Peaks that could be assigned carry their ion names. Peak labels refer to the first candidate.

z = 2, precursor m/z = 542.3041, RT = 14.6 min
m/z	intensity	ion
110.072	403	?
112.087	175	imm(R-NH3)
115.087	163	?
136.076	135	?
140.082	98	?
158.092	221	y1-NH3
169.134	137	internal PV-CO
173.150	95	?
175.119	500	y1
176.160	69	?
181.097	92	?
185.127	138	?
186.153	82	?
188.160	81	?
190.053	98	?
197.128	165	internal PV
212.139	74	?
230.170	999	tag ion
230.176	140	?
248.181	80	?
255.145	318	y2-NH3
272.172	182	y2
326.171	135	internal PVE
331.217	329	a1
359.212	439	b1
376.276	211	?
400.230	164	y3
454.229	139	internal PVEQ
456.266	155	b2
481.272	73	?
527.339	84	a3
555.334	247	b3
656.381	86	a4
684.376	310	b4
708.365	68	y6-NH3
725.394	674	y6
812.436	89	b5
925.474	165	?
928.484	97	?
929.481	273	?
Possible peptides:
1. [TMT6plex]-EPVEQPR - 99%
Modifications: a TMT 6/10/11-plex tag on the N-terminus
Theoretical neutral mass: 1082.5923 Da
Intensity explained: 69%
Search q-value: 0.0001
Species: Homo sapiens
Observed mass: 1082.594 Da
Order taken from the database: none

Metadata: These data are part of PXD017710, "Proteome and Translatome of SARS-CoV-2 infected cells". The analysed material came from Homo sapiens. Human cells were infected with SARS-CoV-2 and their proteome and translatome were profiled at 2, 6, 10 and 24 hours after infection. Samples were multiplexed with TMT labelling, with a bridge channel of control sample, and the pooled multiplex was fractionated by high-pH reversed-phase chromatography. Recorded for this sample: run type: fraction series; material: cells; fraction: 1. Cleavage enzyme: trypsin. Which instrument and fragmentation? Q Exactive HF and HCD.